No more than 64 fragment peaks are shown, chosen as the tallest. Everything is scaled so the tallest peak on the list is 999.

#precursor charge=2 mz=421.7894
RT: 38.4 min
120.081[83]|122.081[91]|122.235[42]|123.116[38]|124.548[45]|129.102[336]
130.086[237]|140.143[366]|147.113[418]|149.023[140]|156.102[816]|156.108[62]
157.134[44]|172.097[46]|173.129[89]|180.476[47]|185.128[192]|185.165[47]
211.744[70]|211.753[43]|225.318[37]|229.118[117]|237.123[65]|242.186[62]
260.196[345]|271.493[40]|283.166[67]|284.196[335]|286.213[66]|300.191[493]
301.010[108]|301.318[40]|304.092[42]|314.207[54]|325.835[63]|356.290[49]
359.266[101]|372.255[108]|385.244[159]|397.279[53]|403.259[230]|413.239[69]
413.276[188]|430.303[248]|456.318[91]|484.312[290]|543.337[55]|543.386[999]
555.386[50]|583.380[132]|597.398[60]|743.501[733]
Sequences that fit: {"VK(lac)LAVLK": "probable, 90%"}
Modified residues: lactylation on K2 | Chemical formula: C40H75N9O10 | Precursor mass error: +0.7 ppm | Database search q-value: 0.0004 | Source protein: Ubiquitin-40S ribosomal protein S27a (LOC113203885, A0A6J1S5W8) | Residues: 96-102 | Measured neutral mass: 841.564 Da | Order taken from the database: none
Peak annotations: {"y1": 147.113, "y2": 260.196, "y3": 359.266, "y4": 430.303, "y5": 543.386, "y6": 743.501, "y6²⁺": 372.255, "b2": 300.191, "b3": 413.276, "b4": 484.312, "b5": 583.380, "y1-H2O": 129.102, "y1-NH3": 130.086, "y2-H2O": 242.186, "b2-NH3": 283.166, "a4": 456.318, "a5": 555.386, "internal-LA-CO": 157.134, "internal-LA": 185.128, "internal-LAV": 284.196, "internal-K(lac)L-CO": 286.213, "internal-K(lac)L": 314.207, "internal-K(lac)LA": 385.244, "internal-LAVL": 397.279}

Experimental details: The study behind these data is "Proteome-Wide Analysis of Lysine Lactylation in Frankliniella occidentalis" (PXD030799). organism=Frankliniella sp. BIOUG14947-G11. Recorded for this sample: material: whole insect; extract: anti-lactyllysine immunoaffinity enrichment. Proteins were cut into peptides with trypsin. Measured on Q Exactive HF (HCD).